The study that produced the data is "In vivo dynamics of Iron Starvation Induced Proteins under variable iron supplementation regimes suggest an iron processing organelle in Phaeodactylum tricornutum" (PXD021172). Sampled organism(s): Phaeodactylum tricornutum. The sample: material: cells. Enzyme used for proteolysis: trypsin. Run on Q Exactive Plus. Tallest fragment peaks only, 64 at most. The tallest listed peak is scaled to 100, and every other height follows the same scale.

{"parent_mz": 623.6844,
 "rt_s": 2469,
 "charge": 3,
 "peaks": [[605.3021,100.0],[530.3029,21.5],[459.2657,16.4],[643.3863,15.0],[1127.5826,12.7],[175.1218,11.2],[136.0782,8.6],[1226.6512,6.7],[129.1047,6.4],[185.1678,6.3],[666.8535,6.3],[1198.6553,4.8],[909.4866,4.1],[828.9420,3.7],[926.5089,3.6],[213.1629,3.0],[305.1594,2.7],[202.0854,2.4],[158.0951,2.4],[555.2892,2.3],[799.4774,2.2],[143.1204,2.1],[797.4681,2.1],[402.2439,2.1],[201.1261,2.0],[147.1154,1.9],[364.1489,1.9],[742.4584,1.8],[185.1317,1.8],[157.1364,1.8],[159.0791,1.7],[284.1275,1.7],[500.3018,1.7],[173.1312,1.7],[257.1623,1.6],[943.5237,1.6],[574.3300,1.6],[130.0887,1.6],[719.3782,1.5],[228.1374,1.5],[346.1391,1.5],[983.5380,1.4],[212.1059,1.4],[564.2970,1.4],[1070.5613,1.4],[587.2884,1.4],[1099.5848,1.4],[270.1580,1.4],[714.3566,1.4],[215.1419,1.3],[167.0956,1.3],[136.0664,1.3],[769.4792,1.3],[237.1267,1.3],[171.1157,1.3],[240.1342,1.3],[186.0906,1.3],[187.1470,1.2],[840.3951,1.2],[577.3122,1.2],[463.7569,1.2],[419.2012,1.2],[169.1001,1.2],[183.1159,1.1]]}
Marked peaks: y4 = 402.2439, y5 +G = 459.2657, y6 +A = 530.3029, y7 +I = 643.3863, y8 +V = 742.4584, y9 +G = 799.4774, y11 +GS = 943.5237, y17 2+ = 828.9420, b4 = 500.3018, b7 +PSI = 797.4681, b8 +E = 926.5089, b8 2+ = 463.7569, b9 +G = 983.5380, b10 +S = 1070.5613, b11 +G = 1127.5826, b11 2+ = 564.2970, b12 +V = 1226.6512, y2-NH3 = 257.1623, b8-NH3 = 909.4866, b11-H2O 2+ = 555.2892, a11 = 1099.5848, a12 = 1198.6553
Suggested sequence: VIMRPSIEGSGVIAGGAVR
Chance of being right: 99%
Backbone bonds with an ion: 11 of 18
Observed mass: 1868.031 Da
Order not fixed by the main ion series: V1-I2, M3-R4, P5-I7, G16-R19